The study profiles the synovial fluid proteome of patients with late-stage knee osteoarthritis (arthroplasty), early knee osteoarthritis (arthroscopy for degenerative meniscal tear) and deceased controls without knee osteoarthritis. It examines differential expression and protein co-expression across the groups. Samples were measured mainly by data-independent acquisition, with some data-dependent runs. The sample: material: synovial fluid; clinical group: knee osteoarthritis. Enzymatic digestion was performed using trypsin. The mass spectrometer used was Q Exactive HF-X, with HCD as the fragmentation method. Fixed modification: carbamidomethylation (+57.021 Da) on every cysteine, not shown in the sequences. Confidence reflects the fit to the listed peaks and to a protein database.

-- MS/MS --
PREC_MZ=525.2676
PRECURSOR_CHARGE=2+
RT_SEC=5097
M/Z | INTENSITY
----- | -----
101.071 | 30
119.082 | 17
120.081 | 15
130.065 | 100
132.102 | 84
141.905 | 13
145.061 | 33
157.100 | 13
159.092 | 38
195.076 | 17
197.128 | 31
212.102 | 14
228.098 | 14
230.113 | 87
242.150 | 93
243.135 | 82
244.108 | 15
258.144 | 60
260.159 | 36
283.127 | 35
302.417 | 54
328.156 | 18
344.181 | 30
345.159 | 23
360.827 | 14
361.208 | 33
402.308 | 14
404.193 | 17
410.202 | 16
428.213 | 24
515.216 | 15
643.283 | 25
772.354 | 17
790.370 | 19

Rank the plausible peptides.
SGLSTGWTQL
Estimated probability: 0.99

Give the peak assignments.
y1 132.102
y2 260.159
y3 361.208
b2 145.061
b3 258.144
b8 790.370
y2-H2O 242.150
y2-NH3 243.135
y3-NH3 344.181
b5-H2O 428.213
b8-H2O 772.354
immonium Q 101.071
immonium W 159.092

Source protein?
Alpha-1B-glycoprotein (A1BG, P04217), residues 95 to 104.

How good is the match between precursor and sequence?
+1.6 ppm, based on a calculated m/z of 525.2667.